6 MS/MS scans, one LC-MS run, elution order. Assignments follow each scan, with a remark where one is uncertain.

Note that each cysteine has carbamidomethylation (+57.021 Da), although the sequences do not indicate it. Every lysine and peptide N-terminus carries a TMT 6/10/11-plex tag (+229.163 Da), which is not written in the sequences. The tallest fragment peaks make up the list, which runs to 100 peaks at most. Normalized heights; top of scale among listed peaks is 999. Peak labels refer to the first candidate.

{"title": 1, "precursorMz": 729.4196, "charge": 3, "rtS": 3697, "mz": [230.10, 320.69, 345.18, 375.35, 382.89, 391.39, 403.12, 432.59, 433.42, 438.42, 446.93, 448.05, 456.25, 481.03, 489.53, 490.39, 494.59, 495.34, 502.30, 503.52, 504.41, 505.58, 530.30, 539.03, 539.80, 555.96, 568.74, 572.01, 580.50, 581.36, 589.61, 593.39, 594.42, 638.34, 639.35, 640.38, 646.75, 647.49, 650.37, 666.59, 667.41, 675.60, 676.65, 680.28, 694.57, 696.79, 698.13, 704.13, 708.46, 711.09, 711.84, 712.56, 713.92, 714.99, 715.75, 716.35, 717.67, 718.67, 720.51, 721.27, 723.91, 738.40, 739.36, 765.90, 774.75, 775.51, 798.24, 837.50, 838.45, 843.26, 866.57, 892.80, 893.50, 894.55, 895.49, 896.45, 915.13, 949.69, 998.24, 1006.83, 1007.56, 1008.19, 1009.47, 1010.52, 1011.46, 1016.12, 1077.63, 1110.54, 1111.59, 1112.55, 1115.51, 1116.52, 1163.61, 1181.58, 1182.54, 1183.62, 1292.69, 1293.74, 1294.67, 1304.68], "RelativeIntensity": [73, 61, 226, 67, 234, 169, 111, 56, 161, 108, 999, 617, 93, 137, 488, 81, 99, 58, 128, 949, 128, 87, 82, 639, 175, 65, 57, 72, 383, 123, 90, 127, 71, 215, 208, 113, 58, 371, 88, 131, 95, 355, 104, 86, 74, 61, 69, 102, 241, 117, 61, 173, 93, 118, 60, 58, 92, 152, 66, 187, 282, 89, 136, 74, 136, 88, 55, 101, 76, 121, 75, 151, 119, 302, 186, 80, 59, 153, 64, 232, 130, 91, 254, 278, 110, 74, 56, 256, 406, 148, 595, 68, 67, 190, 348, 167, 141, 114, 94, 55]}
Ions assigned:
446.93	b6++
503.52	b7++
539.03	b8++
580.50	b9-H2O++
675.60	b11++
894.55	y8
1110.54	y10
1009.47	y9
382.89	b5++
1006.83	b17++
639.35	y5
1181.58	y11
895.49	y8 isotope
892.80	b15++
1292.69	b10
502.30	y4
593.39	b3
843.26	b14++
1293.74	b10 isotope
640.38	y5 isotope
403.12	y3
837.50	y7
456.25	b2
738.40	y6
650.37	b4
1163.61	y11-H2O
555.96	y10++
711.84	y13++
646.75	b10++
Ranking:
1. IIHGNQIATN(+0.98)GVVHVIDR (prob. 0.99)

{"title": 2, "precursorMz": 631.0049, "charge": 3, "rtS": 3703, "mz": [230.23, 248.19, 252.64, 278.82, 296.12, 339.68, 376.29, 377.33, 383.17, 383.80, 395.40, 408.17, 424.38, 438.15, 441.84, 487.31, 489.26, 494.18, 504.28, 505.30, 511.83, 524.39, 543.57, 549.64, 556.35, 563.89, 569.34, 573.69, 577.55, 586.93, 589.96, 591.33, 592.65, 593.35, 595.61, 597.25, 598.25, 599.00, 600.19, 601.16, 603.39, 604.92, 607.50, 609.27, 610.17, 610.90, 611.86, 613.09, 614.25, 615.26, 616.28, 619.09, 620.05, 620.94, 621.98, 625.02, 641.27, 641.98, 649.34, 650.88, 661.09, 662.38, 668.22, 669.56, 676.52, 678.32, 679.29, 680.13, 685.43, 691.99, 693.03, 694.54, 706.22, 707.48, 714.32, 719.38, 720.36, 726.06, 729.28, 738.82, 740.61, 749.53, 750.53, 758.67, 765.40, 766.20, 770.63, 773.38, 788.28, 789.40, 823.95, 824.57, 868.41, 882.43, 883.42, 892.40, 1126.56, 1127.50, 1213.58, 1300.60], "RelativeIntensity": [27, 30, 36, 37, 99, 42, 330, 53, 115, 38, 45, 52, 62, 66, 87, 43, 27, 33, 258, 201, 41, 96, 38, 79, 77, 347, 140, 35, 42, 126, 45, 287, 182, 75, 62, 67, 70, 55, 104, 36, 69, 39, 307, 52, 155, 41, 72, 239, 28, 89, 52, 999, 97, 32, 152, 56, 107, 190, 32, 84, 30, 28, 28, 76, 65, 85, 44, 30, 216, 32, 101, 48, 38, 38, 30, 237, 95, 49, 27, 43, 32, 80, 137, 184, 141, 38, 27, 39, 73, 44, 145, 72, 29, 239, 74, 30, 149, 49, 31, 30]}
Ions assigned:
563.89	b7++
376.29	y1
607.50	b8++
591.33	y3
504.28	y2
882.43	b5
719.38	b4
685.43	b10-H2O++
641.98	b9-H2O++
758.67	b11++
1126.56	b7
765.40	y5
586.93	y8++
383.17	y5++
296.12	y3++
720.36	b4 isotope
441.84	b5++
678.32	y4
650.88	b9++
749.53	b11-H2O++
556.35	b3
883.42	b5 isotope
377.33	y1 isotope
1127.50	b7 isotope
679.29	y4 isotope
487.31	y2-NH3
1213.58	b8
1300.60	b9
Ranking:
1. INVYYN(+0.98)ESSSQK (prob. 0.95)

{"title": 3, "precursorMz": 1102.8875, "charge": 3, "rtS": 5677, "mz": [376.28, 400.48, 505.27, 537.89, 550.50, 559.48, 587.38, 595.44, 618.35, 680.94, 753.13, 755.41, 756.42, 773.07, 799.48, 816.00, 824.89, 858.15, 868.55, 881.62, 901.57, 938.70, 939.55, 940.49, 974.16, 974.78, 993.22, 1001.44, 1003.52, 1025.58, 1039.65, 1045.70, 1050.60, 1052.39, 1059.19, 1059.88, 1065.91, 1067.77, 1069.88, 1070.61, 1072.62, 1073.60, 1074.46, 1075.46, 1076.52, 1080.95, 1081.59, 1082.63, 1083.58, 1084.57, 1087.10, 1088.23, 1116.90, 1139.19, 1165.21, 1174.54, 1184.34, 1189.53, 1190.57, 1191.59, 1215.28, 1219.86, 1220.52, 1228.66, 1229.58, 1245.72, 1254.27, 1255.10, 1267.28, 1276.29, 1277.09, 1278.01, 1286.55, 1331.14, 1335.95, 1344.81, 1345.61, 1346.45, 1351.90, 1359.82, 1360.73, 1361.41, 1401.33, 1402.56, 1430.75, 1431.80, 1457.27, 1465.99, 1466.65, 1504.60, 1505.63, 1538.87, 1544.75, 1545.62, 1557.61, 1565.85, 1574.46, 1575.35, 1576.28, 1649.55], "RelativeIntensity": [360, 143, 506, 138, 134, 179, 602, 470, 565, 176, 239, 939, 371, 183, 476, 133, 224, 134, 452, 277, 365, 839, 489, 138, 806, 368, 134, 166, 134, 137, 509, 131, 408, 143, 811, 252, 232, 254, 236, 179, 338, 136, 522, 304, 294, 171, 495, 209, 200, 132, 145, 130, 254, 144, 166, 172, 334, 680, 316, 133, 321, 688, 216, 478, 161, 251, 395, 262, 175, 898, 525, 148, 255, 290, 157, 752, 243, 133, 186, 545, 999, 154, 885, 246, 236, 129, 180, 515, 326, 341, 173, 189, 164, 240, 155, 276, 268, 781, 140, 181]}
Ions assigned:
755.41	y4
1276.29	b18++
1401.33	b20++
938.70	b12++
1059.19	y16++
974.16	b13++
1344.81	b19++
1219.86	b17++
1189.53	b6
587.38	b1
618.35	y3
1359.82	y9 or y21++
1074.46	b5
1465.99	b21++
1039.65	b14++
505.27	y2
939.55	y6
1228.66	y8
799.48	b3
595.44	b6++
868.55	y5
1254.27	y19++
756.42	y4 isotope
901.57	y14++
376.28	y1
1504.60	b8
1184.34	b16++
1190.57	b6 isotope
1075.46	b5 isotope
881.62	b11++
1430.75	y10
824.89	b10++
773.07	y11++
559.48	a1
1505.63	b8 isotope
1174.54	y18++
1544.75	y11
1229.58	y8 isotope
400.48	b3++
537.89	b5++
940.49	y6 isotope
550.50	y7++
858.15	y13++
1431.80	y10 isotope
Ranking:
1. KPDCDDWESGLNAMECALHLEK isolated at M+1 (prob. 0.85)
2. something unlisted (prob. 0.15)

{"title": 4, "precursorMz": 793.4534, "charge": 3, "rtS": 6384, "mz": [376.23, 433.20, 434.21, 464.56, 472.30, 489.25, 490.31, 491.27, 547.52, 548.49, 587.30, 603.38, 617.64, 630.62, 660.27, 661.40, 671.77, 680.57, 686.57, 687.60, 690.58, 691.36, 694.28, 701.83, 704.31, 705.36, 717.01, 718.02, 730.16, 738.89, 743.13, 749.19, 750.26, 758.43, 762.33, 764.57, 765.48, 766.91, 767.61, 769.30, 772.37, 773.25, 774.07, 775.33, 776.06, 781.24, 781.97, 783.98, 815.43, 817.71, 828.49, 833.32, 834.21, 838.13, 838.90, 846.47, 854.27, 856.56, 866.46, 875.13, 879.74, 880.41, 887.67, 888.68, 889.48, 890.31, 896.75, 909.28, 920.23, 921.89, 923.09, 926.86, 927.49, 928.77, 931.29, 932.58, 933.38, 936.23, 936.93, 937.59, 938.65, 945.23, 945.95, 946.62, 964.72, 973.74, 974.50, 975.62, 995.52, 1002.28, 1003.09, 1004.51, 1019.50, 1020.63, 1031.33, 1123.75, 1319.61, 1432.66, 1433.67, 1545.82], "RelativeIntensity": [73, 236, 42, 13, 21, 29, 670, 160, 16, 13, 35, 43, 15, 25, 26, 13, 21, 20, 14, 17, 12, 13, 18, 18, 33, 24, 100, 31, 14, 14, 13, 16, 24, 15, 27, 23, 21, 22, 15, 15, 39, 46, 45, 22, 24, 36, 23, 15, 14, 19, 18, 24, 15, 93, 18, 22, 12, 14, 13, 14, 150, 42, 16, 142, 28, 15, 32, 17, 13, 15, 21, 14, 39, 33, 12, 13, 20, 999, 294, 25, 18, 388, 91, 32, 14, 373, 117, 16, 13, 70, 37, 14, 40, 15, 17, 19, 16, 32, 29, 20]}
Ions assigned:
936.23	b15-H2O++
490.31	y3
945.23	b15++
973.74	b16++
433.20	y2
491.27	y3 isotope
879.74	b14-H2O++
888.68	b14++
717.01	b11++
838.13	b13++
376.23	y1
603.38	y4
434.21	y2 isotope
1019.50	b7
587.30	b9-H2O++
704.31	y5
946.62	y7
1432.66	b11
1433.67	b11 isotope
660.27	b10++
833.32	y6
764.57	b12-H2O++
472.30	y3-H2O
1020.63	b7 isotope
834.21	y6 isotope
Ranking:
1. VGLN(+0.98)ELYN(+0.98)GQILETIGGK (prob. 0.90)
2. VGLN(+0.98)ELYNGQ(+0.98)ILETIGGK (prob. 0.05)

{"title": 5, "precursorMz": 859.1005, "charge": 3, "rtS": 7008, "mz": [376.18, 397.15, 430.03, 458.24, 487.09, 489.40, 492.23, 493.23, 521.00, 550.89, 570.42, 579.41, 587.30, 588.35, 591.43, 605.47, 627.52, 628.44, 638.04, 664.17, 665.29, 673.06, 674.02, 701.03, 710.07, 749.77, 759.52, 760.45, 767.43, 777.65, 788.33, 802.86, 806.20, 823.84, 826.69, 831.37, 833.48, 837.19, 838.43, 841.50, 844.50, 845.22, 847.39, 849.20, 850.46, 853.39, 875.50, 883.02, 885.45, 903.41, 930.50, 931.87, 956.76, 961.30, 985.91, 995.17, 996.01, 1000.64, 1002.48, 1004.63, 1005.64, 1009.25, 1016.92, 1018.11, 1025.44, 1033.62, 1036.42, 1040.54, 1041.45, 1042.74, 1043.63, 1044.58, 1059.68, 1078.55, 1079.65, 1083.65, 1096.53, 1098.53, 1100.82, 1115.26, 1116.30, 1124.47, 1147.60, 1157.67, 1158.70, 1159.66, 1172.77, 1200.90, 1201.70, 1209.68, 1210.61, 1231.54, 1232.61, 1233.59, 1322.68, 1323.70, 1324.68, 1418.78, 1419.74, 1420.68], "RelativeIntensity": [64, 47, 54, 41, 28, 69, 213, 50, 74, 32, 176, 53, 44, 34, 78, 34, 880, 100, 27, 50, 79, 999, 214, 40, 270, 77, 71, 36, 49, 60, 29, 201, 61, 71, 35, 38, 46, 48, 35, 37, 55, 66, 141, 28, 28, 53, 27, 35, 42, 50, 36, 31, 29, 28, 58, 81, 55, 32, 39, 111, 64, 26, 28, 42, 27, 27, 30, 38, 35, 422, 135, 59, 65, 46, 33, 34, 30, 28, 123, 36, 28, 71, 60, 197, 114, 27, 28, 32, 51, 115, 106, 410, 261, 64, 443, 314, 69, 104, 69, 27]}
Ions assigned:
673.06	y12++
1042.74	b18++
1231.54	b10
1232.61	b10 isotope
492.23	y4
995.17	y19++
493.23	y4 isotope
903.41	b6
833.48	y7
587.30	b3
885.45	b6-H2O
458.24	b2
1002.48	b7
1098.53	b9-H2O
Ranking:
1. VEESTQVGGDPFPAVFGDFLGR, carrying a sodium ion in place of a proton (+21.982 Da) at an undetermined site (prob. 0.90)

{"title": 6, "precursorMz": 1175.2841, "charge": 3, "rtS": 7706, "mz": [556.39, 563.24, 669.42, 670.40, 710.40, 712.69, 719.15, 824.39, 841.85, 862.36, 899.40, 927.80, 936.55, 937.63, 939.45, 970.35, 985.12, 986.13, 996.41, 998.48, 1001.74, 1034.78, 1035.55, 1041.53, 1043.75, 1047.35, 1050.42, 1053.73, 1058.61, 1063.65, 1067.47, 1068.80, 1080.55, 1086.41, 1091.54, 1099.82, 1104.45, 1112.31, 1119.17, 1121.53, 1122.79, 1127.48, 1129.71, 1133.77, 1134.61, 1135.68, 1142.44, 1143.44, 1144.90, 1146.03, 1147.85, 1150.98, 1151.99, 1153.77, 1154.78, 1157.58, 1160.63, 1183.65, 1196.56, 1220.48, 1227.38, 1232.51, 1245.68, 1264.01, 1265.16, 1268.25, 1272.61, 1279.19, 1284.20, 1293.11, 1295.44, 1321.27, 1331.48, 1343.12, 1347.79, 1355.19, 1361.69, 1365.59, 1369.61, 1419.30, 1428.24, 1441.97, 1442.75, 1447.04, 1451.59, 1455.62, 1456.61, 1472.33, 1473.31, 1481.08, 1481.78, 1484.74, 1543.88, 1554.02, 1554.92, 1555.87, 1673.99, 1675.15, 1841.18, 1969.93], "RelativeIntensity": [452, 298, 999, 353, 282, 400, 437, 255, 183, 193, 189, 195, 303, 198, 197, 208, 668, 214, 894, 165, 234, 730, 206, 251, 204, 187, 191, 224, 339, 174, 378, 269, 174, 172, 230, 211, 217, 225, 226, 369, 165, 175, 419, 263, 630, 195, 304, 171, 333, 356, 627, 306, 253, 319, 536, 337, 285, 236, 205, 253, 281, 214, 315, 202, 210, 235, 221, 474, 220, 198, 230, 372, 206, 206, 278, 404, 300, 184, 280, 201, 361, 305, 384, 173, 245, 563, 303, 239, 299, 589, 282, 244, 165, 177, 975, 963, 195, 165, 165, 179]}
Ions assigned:
669.42	b4
1554.92	b13
1555.87	b13 isotope
996.41	y8
1034.78	b18++
985.12	y18++ or b17++
1481.08	b27++
1455.62	y13
556.39	b3
1067.47	y9
670.40	b4 isotope
1441.97	b12
936.55	b7
1456.61	y13 isotope
563.24	y4
710.40	y5
824.39	y6
1041.53	y19++
1264.01	b23++
937.63	b7 isotope
1293.11	b24++
939.45	y7
899.40	y16++
841.85	y15++
1080.55	b9
1063.65	b9-NH3
Ranking:
1. NLVLPGIGSFTIIDGNQVSGEDAGN(+0.98)NFFLQR isolated at M+1 (prob. 0.80)
2. something unlisted (prob. 0.20)

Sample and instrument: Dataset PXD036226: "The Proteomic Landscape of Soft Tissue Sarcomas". Species of origin: Homo sapiens. Sample conditions: material: formalin-fixed paraffin-embedded tumour tissue; clinical group: soft tissue sarcoma; mixed: 10 sarcoma patient samples plus pooled reference; fraction: high-pH fraction 05. The protease used was trypsin. For these measurements the instrument was Orbitrap Fusion Lumos and fragmentation was done by CID. Low-resolution MS/MS; allow 0.5 m/z on fragment masses.